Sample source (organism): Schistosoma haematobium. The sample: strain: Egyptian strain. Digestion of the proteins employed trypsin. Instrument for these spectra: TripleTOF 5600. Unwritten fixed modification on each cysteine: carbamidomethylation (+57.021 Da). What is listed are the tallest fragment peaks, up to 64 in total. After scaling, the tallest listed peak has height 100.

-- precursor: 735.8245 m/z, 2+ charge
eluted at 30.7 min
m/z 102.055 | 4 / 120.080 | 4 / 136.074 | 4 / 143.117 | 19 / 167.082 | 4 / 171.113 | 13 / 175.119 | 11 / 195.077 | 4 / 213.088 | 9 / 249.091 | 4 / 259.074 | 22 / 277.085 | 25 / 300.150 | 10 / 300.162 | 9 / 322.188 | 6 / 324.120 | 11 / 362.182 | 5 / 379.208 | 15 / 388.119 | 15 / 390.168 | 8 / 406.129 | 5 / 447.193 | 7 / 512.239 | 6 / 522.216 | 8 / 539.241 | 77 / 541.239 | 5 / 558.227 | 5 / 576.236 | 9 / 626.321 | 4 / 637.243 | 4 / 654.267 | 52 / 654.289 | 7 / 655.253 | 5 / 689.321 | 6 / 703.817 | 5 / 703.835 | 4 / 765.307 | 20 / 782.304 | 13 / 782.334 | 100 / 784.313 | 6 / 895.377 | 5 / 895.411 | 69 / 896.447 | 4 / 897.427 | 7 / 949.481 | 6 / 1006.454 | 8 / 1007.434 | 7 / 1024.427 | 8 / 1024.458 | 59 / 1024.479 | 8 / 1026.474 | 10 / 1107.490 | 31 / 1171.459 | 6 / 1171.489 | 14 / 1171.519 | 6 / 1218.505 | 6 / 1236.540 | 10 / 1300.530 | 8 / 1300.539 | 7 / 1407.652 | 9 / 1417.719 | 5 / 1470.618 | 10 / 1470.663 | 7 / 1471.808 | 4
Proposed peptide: GLEM[+15.9949]ELQDCGFR [0.99]
Modifications: oxidation on M4 | Theoretical neutral mass: 1469.6279 Da | Mass error: +4.4 ppm | Explained intensity: 76% | Backbone bonds with an ion: 10 of 11 | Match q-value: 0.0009 | Residues whose order the peaks leave open: G1-L2
Peak annotations: 102.055 [Imm-E], 120.080 [Imm-F], 143.117 [a2], 171.113 [b2], 175.119 [y1], 249.091 [internal EM[+15.9949]-CO], 259.074 [internal EM[+15.9949]-H2O], 277.085 [internal EM[+15.9949]], 322.188 [y2], 362.182 [y3-NH3], 379.208 [y3], 388.119 [internal EM[+15.9949]E-H2O], 390.168 [internal LEM[+15.9949]], 406.129 [internal EM[+15.9949]E], 447.193 [b4], 512.239 [b5-CH4SO], 522.216 [y4-NH3], 539.241 [y4], 558.227 [b5-H2O], 576.236 [b5], 637.243 [y5-NH3], 654.267 [y5], 689.321 [b6], 765.307 [y6-NH3], 782.334 [y6], 895.411 [y7], 1006.454 [y8-H2O], 1007.434 [y8-NH3], 1024.458 [y8], 1107.490 [y9-CH4SO], 1171.489 [y9], 1236.540 [y10-CH4SO], 1300.530 [y10]